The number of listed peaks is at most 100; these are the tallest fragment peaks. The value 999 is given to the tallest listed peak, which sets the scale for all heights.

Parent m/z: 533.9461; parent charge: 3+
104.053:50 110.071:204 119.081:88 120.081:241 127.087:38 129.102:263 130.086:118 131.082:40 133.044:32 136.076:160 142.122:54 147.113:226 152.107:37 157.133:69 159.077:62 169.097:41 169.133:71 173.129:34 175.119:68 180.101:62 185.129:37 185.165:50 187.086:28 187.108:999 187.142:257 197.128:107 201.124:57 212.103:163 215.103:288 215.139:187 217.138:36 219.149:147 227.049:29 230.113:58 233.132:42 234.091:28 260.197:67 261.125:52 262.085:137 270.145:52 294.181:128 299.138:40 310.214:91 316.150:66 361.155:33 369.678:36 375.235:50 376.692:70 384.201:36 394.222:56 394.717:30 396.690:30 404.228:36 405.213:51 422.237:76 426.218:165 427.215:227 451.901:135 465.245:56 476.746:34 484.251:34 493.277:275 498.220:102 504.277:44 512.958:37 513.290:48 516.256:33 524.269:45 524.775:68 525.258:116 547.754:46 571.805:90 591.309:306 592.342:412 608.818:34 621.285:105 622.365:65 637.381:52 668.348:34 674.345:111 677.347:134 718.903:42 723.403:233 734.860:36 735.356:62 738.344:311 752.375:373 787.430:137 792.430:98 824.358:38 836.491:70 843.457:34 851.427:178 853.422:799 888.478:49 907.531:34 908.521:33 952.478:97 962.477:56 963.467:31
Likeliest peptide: FVHSSIHGFNDVLK
Confidence: 0.90
Could also be: none
Modified residues: none | Molecular formula: C74H110N20O20 | Mass error: -2.5 ppm | Explained intensity: 17% | Protein's organism: Bacteroides intestinalis | Precursor neutral mass: 1598.816 Da
Fragment ions:
mz,ion
110.071,imm H
120.081,imm F
129.102,y1-H2O
130.086,y1-NH3
147.113,y1
219.149,a2
260.197,y2
384.201,b3
451.901,y12³⁺
465.245,y8²⁺
608.818,y11²⁺
621.285,b11²⁺
668.348,y12-H2O²⁺
677.347,y12²⁺
792.430,y7
Probably co-isolated: LTLM[Oxidation]SESLR, charge 2, m/z 533.28; its peaks: y1 175.119, b2 215.139, y3 375.235, y4 504.277, y5 591.309, y6 738.344, y7 851.427, y8 952.478

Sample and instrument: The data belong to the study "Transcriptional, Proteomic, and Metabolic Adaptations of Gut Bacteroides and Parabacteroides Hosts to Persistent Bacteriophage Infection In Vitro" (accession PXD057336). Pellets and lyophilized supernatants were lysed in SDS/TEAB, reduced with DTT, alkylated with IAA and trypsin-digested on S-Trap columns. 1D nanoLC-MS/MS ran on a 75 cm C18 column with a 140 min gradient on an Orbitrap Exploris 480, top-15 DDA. The peptides result from digestion with trypsin. Spectra were recorded on Orbitrap Exploris 480 using HCD fragmentation.